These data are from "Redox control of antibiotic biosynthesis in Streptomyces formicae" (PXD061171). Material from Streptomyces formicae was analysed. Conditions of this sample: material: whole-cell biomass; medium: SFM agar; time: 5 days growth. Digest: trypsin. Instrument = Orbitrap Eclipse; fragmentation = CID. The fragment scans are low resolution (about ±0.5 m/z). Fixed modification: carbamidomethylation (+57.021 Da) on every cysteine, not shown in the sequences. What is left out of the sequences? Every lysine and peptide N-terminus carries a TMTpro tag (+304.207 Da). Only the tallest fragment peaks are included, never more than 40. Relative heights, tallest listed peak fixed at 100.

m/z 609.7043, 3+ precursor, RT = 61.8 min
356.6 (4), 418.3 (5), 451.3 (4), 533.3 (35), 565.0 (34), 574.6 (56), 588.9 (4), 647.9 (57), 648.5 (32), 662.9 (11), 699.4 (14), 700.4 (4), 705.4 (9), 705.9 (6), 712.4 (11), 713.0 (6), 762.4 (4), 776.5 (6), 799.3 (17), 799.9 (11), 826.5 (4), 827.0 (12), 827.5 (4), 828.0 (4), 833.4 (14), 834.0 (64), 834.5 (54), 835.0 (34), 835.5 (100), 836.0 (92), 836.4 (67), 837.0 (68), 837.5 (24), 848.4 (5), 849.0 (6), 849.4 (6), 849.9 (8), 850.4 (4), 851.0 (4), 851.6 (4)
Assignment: LDYKPVVQTR 0.99
Formula: C71[13C]14H141N17[15N]4O22 | Calculated monoisotopic mass: 1826.0911 Da | Intensity explained: 22% | Observed mass: 1826.091 Da
Assigned peaks: 647.9 [y8++]; 533.3 [b2]; 565.0 [b4++]; 699.4 [y6]; 827.0 [b9++]; 712.4 [b7++]; 662.9 [b6++]; 705.4 [y9++]; 776.5 [b8++]; 418.3 [b1]; 700.4 [y6 isotope]